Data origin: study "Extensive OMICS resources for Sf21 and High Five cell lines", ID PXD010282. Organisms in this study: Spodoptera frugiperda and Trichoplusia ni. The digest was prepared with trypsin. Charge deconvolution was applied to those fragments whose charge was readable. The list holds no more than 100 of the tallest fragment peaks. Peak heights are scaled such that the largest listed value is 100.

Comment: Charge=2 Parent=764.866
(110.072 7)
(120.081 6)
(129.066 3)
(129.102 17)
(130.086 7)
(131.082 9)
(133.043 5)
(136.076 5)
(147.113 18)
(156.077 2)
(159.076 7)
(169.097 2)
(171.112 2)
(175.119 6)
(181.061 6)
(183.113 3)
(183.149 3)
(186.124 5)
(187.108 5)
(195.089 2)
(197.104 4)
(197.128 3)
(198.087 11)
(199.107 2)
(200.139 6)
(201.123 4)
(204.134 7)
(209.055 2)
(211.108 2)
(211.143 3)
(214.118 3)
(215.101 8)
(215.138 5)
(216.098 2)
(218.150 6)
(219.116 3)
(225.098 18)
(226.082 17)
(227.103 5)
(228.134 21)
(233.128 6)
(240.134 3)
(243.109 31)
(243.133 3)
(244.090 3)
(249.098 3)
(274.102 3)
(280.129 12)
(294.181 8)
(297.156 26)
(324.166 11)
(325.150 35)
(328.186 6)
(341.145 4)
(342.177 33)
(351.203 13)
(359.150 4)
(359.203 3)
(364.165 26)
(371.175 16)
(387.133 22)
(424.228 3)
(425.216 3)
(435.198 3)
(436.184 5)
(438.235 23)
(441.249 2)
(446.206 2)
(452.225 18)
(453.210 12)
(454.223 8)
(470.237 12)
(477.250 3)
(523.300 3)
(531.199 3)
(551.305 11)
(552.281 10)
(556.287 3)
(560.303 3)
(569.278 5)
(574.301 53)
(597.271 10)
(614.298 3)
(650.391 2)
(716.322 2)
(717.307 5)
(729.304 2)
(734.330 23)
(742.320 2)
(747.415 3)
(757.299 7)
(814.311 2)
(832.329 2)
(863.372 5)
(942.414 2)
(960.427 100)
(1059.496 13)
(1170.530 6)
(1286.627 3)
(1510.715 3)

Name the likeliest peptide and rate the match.
QNVQVPEC[Carbamidomethyl]PLC[Carbamidomethyl]GK
Match confidence: near certain
Not ruled out: nothing close

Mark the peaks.
y1-H2O (129.102); y1-NH3 (130.086); Imm-C(cam) (133.043); y1 (147.113); internal PL-CO (183.149); y2-H2O (186.124); y2-NH3 (187.108); internal VP (197.128); internal PE-CO (199.107); internal VQ-CO (200.139); y2 (204.134); internal PL (211.143); internal NV (214.118); b2-H2O (225.098); b2-NH3 (226.082); internal PE (227.103); internal VQ (228.134); b2 (243.109); b3-H2O (324.166); b3-NH3 (325.150); b3 (342.177); y3 (364.165); internal C[Carbamidomethyl]PL (371.175); internal PEC[Carbamidomethyl] (387.133); internal NVQV (441.249); b4-H2O (452.225); b4-NH3 (453.210); b4 (470.237); y4 (477.250); b5-NH3 (552.281); y5 (574.301); internal PEC[Carbamidomethyl]PL (597.271); y6-NH3 (717.307); y6 (734.330); internal PEC[Carbamidomethyl]PLC[Carbamidomethyl] (757.299); y7 (863.372); y8-H2O (942.414); y8 (960.427); y9 (1059.496); y10-NH3 (1170.530); y11 (1286.627)

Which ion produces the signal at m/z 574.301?
That's y5 at m/z 574.301, in other words the last 5 residues (PLCGK), charge 1+.

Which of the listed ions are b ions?
b2, b3 and b4.

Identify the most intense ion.
The ion y8 accounts for m/z 960.427: the last 8 residues (PECPLCGK), charge 1+.

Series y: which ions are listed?
y1, y2, y3, y4, y5, y6, y7, y8, y9 and y11.